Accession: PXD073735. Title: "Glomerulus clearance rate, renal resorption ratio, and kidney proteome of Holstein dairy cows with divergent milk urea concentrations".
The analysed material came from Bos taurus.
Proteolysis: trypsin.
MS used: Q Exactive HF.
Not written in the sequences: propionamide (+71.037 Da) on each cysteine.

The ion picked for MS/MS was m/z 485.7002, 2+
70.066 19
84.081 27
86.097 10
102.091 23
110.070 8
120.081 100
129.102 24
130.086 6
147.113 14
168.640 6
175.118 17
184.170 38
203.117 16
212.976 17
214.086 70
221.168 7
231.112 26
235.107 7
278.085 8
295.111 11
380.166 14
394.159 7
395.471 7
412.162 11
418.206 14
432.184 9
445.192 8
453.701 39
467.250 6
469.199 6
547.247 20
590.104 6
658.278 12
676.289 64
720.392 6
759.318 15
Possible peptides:
* FM(+15.99)EENER - 99%
Explained intensity: 47% | Bonds covered: 5 of 6 | From protein: B-cell receptor-associated protein 29 (BCAP29, Q32KL9) | Stretches of unproven order: N5-E6
Fragment matches: 120.081 imm F, 175.118 y1+, 231.112 b2-CH4SO+, 295.111 b2+, 380.166 y6-CH4SO++, 412.162 y6++, 418.206 y3+, 453.701 prec-CH4SO++, 547.247 y4+, 658.278 y5-H2O+, 676.289 y5+